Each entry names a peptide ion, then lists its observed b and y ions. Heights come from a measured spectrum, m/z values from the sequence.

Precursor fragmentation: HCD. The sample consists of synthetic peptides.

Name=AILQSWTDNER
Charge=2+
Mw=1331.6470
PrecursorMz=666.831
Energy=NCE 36
m/z (Th)     rel_int      annotation
175.119      160          y(1)
185.128      460          b(2)
298.213      80           b(3)
304.162      40           y(2)
418.204      360          y(3)
533.231      130          y(4)
634.279      360          y(5)
820.358      340          y(6)
907.390      999          y(7)
1035.449     300          y(8)
1148.533     260          y(9)
$$$$

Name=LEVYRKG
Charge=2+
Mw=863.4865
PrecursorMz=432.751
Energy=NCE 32
m/z (Th)     rel_int      annotation
204.134      40           y(2)
243.134      280          b(2)
311.687      70           y(5)(2+)
360.235      50           y(3)
376.208      40           y(6)(2+)
523.299      380          y(4)
622.367      999          y(5)
751.410      659          y(6)
$$$$

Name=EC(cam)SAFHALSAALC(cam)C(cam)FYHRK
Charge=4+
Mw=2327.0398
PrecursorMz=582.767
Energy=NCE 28
m/z (Th)     rel_int      annotation
147.113      30           y(1)
290.081      50           b(2)
303.214      40           y(2)
366.642      20           b(6)(2+)
395.188      20           y(8)(3+)
402.161      20           b(7)(2+)
418.867      20           y(9)(3+)
440.273      60           y(3)
455.721      30           y(6)(2+)
535.737      150          y(7)(2+)
578.617      340          y(14)(3+)
592.279      190          y(8)(2+)
603.336      60           y(4)
627.640      260          y(15)(3+)
627.797      240          y(9)(2+)
651.319      280          y(16)(3+)
663.316      210          y(10)(2+)
680.329      999          y(17)(3+)
706.832      519          y(11)(2+)
733.673      100          y(18)(3+)
750.405      50           y(5)
763.374      220          y(12)(2+)
798.892      370          y(13)(2+)
867.422      90           y(14)(2+)
910.435      60           y(6)
940.956      20           y(15)(2+)
1070.466     60           y(7)
$$$$

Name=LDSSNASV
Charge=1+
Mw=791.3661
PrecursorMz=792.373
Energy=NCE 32
m/z (Th)     rel_int      annotation
205.118      200          y(2)
229.118      80           b(2)
276.155      70           y(3)
316.150      819          b(3)
390.198      50           y(4)
403.182      270          b(4)
477.230      40           y(5)
517.225      190          b(5)
588.262      999          b(6)
675.294      170          b(7)
$$$$

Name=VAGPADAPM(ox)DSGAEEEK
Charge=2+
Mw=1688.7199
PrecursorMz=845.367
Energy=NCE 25
m/z (Th)     rel_int      annotation
147.113      30           y(1)
171.113      20           b(2)
228.134      20           b(3)
276.155      60           y(2)
325.187      10           b(4)
396.224      80           b(5)
405.198      50           y(3)
511.251      130          b(6)
534.241      50           y(4)
554.727      40           y(10)(2+)
582.288      240          b(7)
605.278      10           y(5)
662.299      40           y(6)
731.804      430          y(14)(2+)
749.331      90           y(7)
760.315      999          y(15)(2+)
795.833      180          y(16)(2+)
864.358      30           y(8)
941.403      40           b(10)
1011.394     20           y(9)
1028.435     20           b(11)
1108.446     789          y(10)
1156.494     20           b(13)
1179.483     270          y(11)
1285.536     20           b(14)
1294.510     180          y(12)
1365.547     40           y(13)
1414.579     30           b(15)
1462.600     20           y(14)
1519.622     30           y(15)
1543.622     20           b(16)
$$$$

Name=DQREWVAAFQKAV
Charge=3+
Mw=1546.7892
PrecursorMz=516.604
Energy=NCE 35
m/z (Th)     rel_int      annotation
118.086      360          y(1)
159.113      20           y(3)(2+)
189.123      60           y(2)
244.093      50           b(2)
265.122      30           b(4)(2+)
296.676      150          y(5)(2+)
317.218      480          y(3)
332.195      30           y(6)(2+)
358.162      230          b(5)(2+)
400.194      60           b(3)
407.696      120          b(6)(2+)
417.248      20           y(8)(2+)
443.214      60           b(7)(2+)
445.277      230          y(4)
478.733      20           b(8)(2+)
529.237      290          b(4)
592.345      350          y(5)
652.859      10           y(11)(2+)
663.382      300          y(6)
715.316      999          b(5)
715.862      40           b(12)(2+)
734.420      330          y(7)
814.384      529          b(6)
833.488      30           y(8)
885.421      190          b(7)
956.458      120          b(8)
1103.527     30           b(9)
1231.585     20           b(10)
$$$$

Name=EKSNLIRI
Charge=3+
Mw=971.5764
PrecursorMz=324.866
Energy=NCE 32
m/z (Th)     rel_int      annotation
132.102      30           y(1)
258.145      20           b(2)
288.203      999          y(2)
345.177      30           b(3)
401.287      749          y(3)
459.220      160          b(4)
514.371      210          y(4)
572.304      30           b(5)
628.414      280          y(5)
$$$$

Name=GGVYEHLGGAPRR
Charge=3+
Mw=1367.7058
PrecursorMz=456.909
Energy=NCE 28
m/z (Th)     rel_int      annotation
115.050      10           b(2)
175.119      30           y(1)
214.119      90           b(3)
307.180      60           y(6)(2+)
363.722      80           y(7)(2+)
428.273      10           y(3)
432.252      330          y(8)(2+)
496.773      430          y(9)(2+)
578.305      999          y(10)(2+)
613.353      40           y(6)
627.839      80           y(11)(2+)
726.437      10           y(7)
$$$$

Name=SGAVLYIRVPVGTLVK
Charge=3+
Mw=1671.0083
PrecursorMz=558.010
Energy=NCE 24
m/z (Th)     rel_int      annotation
145.061      100          b(2)
147.113      10           y(1)
216.098      220          b(3)
315.166      140          b(4)
357.231      30           y(7)(2+)
428.250      50           b(5)
430.753      30           b(8)(2+)
484.816      30           y(9)(2+)
541.358      110          y(10)(2+)
622.890      509          y(11)(2+)
679.432      999          y(12)(2+)
713.456      80           y(7)
728.966      420          y(13)(2+)
764.485      190          y(14)(2+)
792.995      110          y(15)(2+)
959.567      20           b(9)
$$$$

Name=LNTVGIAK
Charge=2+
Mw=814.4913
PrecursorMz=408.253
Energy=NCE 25
m/z (Th)     rel_int      annotation
147.113      90           y(1)
218.150      180          y(2)
228.134      420          b(2)
329.182      90           b(3)
331.234      30           y(3)
388.255      490          y(4)
485.272      20           b(5)
487.324      240          y(5)
588.372      999          y(6)
598.356      10           b(6)
702.414      689          y(7)
$$$$

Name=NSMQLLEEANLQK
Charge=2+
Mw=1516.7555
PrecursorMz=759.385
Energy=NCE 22
m/z (Th)     rel_int      annotation
147.113      200          y(1)
202.082      150          b(2)
275.171      140          y(2)
333.123      260          b(3)
388.255      130          y(3)
461.181      390          b(4)
502.298      330          y(4)
573.336      250          y(5)
574.265      559          b(5)
593.327      70           y(10)(2+)
658.848      260          y(11)(2+)
687.349      360          b(6)
702.378      450          y(6)
816.392      160          b(7)
831.421      939          y(7)
944.505      999          y(8)
1016.472     160          b(9)
1057.589     709          y(9)
1130.515     70           b(10)
1185.647     450          y(10)
1243.599     140          b(11)
1316.688     90           y(11)
1371.657     90           b(12)
$$$$

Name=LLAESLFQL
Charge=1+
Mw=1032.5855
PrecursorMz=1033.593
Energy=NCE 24
m/z (Th)     rel_int      annotation
227.175      20           b(2)
260.160      110          y(2)
298.213      20           b(3)
407.229      160          y(3)
427.255      110          b(4)
514.287      360          b(5)
520.313      110          y(4)
607.345      220          y(5)
627.371      999          b(6)
736.388      150          y(6)
774.440      979          b(7)
807.425      220          y(7)
902.498      999          b(8)
920.509      30           y(8)
$$$$